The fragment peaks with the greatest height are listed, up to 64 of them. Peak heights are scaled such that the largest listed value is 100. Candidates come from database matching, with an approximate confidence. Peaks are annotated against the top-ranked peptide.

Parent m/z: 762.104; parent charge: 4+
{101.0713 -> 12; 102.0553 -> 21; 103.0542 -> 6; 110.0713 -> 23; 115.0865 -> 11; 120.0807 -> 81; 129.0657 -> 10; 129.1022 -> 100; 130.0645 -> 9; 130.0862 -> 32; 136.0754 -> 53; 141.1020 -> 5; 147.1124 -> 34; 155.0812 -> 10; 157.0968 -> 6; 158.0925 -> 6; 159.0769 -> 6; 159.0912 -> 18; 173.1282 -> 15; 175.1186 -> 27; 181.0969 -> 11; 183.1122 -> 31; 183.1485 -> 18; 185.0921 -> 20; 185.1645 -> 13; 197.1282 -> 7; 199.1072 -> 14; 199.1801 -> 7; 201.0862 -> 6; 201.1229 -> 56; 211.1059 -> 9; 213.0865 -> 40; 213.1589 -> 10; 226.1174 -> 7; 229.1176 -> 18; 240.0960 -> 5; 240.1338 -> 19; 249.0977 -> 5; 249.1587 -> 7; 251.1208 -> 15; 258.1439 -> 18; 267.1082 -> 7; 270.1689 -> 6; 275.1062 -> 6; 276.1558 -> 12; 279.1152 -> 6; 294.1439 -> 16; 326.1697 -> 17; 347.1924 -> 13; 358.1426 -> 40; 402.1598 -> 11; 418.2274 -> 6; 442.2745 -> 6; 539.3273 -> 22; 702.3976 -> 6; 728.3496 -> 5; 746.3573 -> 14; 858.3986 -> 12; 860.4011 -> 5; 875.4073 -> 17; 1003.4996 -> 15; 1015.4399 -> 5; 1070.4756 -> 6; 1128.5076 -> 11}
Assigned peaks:
129.1022,y1-H2O+
120.0807,immonium F
201.1229,a2+
136.0754,immonium Y
213.0865,int(PD)
358.1426,b3-H2O+
147.1124,y1+
130.0862,y1-NH3+
102.0553,a1+
185.0921,int(PD-CO)
258.1439,y2-H2O+
229.1176,b2+
326.1697,int(PDL)
875.4073,y8+
1003.4996,y9+
746.3573,y7+
347.1924,y3+
101.0713,immonium Q
858.3986,y15++
276.1558,y2+
211.1059,b2-H2O+
201.0862,int(AE)
418.2274,y4+
728.3496,y7-H2O+
Peptide candidates: {"EVM[Oxidation]PDLYFYRDPEEIEKEEQAAAEK": 0.90}
PTMs: oxidation on M3
Calculated mass: 3044.3961 Da
Matched intensity: 60%
Bond coverage: 9 of 24
Neutral mass: 3044.387 Da

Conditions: The sample was sourced from Homo sapiens. Sample conditions: strain: HUVEC (primary human umbilical vein endothelial cells); material: endothelial cells; treatment: interleukin 1-beta; extract: cytoplasmic fraction; method: Q Exactive, data-dependent acquisition, label-free. Spectra were acquired by HCD fragmentation.